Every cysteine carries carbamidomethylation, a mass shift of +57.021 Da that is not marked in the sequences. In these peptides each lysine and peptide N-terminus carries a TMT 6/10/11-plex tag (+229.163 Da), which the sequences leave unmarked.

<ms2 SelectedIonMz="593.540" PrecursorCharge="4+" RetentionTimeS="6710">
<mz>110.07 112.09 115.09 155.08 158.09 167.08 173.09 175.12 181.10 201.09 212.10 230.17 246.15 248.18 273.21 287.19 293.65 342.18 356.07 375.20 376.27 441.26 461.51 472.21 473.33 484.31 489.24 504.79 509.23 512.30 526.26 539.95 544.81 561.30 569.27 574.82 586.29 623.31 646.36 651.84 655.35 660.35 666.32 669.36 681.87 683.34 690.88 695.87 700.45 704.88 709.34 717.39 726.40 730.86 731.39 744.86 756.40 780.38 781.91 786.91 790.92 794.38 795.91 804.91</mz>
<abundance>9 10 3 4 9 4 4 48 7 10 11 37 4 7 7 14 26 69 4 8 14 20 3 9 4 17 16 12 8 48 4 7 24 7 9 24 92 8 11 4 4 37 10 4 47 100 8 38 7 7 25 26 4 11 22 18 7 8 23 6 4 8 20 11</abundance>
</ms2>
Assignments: y6 683.34; y5 586.29; y6^2 342.18; b4 512.30; y1 175.12; b15-H3PO4^2 695.87; b14-H3PO4^2 660.35; whole tag 230.17; y5^2 293.65; b14^2 709.34; b11-H3PO4^2 574.82; b16-H3PO4^2 731.39; b17-H3PO4^2 795.91; b3 441.26; b15^2 744.86; a4 484.31; y4 489.24; b1 287.19; b9^2 504.79; int(PN) 212.10; int(AE) 201.09; immonium R-NH3 112.09; y6-NH3 666.32; y1-NH3 158.09; y5-NH3 569.27; y4-NH3 472.21; int(PPNAE) 509.23; y7-H2O 794.38; y3 375.20; b16^2 780.38; int(PG) 155.08; int(AE-CO) 173.09
Candidate peptides: {"GPGAPSVGRAS[Phospho]GGGAAEPPNAER": "65%", "GPGAPS[Phospho]VGRASGGGAAEPPNAER": "30%"}
Protein: Uncharacterized protein (CHLRE_06g310400v5, A0A2K3DRS7); Protein positions: 78-100; Species: Chlamydomonas reinhardtii

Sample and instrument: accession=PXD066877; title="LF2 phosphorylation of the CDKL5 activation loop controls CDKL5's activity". The sample comes from Chlamydomonas reinhardtii. Recorded for this sample: method: TMT 6-plex, Q Exactive Plus. Proteolysis was carried out with trypsin. Fragmentation: HCD.